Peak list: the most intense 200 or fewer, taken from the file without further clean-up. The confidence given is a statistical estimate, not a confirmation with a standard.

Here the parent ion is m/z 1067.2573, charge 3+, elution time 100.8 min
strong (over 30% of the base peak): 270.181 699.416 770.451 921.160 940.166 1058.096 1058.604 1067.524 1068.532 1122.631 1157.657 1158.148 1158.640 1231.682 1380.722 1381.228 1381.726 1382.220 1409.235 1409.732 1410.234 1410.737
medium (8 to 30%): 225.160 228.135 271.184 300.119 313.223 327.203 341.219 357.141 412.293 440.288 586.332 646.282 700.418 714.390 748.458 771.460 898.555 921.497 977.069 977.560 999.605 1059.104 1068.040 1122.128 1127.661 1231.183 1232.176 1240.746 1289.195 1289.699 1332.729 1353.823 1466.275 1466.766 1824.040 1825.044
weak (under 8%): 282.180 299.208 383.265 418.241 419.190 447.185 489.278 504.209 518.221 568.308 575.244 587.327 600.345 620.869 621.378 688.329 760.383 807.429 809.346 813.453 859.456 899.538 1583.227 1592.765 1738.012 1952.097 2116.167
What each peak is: [(418.24, "y4"), (489.28, "y5"), (699.42, "y7"), (770.45, "y8"), (898.56, "y9"), (999.61, "y10"), (1127.66, "y11"), (1240.75, "y12"), (620.87, "y12²⁺"), (1353.82, "y13"), (748.46, "y15²⁺"), (1824.04, "y18"), (1952.10, "y19"), (1058.10, "y20²⁺"), (1122.13, "y21²⁺"), (1157.66, "y22²⁺"), (1231.18, "y23²⁺"), (1380.72, "y26²⁺"), (1409.24, "y27²⁺"), (270.18, "b3"), (383.27, "b4"), (440.29, "b5"), (412.29, "a5"), (282.18, "APL internal"), (300.12, "PSD internal"), (357.14, "GPSD internal"), (447.19, "PSDF internal"), (518.22, "PSDFA internal"), (646.28, "PSDFAQ internal"), (271.18, "b3+i"), (700.42, "y7+i"), (771.46, "y8+i"), (1058.60, "y20²⁺+i"), (1059.10, "y20²⁺+2i"), (1122.63, "y21²⁺+i"), (1158.15, "y22²⁺+i"), (1158.64, "y22²⁺+2i"), (1231.68, "y23²⁺+i"), (1232.18, "y23²⁺+2i"), (1381.23, "y26²⁺+i"), (1381.73, "y26²⁺+2i"), (1382.22, "y26²⁺+3i"), (1409.73, "y27²⁺+i"), (1410.23, "y27²⁺+2i"), (1410.74, "y27²⁺+3i"), (1825.04, "y18+i")]
Plausible peptides:
1. GLVLGPSDFAQYQSQIAALLQTKAPLAATAR - 0.99
PTMs: none
Formula: C144H235N39O43
Precursor error: +3.1 ppm
Intensity explained: 69%
Protein match: Transcription factor Sp5 (Sp5, Q9JHX2)
Position in protein: 239-269
Species: Mus musculus
Stretches of unproven order: G1-V3, P6-D8, S14-I16, P25-L26, A28-R31

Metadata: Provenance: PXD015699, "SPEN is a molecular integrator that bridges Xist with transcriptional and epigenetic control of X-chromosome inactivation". Material from Mus musculus was analysed. The sample: material: nuclear extract; extract: GFP-trap immunoprecipitate. Proteins were digested with trypsin. Acquisition details: instrument Q Exactive HF-X, fragmentation HCD.